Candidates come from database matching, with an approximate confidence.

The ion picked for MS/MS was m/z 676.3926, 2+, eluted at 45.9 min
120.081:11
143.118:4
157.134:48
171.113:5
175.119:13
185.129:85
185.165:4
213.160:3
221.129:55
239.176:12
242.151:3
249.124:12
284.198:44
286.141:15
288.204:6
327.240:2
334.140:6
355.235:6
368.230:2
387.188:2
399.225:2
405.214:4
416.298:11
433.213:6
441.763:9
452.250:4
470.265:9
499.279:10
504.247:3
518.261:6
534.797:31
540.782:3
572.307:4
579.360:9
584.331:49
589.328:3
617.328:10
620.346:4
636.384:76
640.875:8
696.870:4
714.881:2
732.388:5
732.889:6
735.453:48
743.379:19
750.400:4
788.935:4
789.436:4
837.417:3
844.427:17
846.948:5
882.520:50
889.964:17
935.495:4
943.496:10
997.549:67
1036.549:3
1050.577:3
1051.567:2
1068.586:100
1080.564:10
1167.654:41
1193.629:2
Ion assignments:
| m/z | ion |
|---|---|
| 175.12 | y1 |
| 288.20 | y2 |
| 416.30 | y3 |
| 579.36 | y4 |
| 636.38 | y5 |
| 735.45 | y6 |
| 368.23 | y6^2 |
| 882.52 | y7 |
| 441.76 | y7^2 |
| 997.55 | y8 |
| 499.28 | y8^2 |
| 1068.59 | y9 |
| 534.80 | y9^2 |
| 1167.65 | y10 |
| 584.33 | y10^2 |
| 640.88 | y11^2 |
| 185.13 | b2 |
| 284.20 | b3 |
| 355.24 | b4 |
| 470.27 | b5 |
| 617.33 | b6 |
| 1050.58 | y9-18 |
| 1051.57 | y9-17 |
| 452.25 | b5-18 |
| 157.13 | a2 |
| 327.24 | a4 |
| 143.12 | internal VA-28 |
| 171.11 | internal VA |
| 185.17 | internal LV-28 |
| 213.16 | internal LV |
| 286.14 | internal VAD |
| 334.14 | internal ADF |
| 399.23 | internal LVAD |
| 433.21 | internal VADF |
| 120.08 | immonium F |
Peptide candidates: {"ALVADFVGYKLR": "very strong"}
Formula: C64H102N16O16
Monoisotopic mass: 1350.7660 Da
Error: +3.5 ppm
Protein's organism: Homo sapiens
Probable co-eluting peptide: TFSDLAAQLHVTPGSAQQR/3 at m/z 676.35, with b2 249.12, y7 743.38, y8 844.43, y9 943.50, y10 1080.56

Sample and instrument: The sample originates from Homo sapiens. Digestion of the proteins employed trypsin. Spectra were acquired by HCD fragmentation.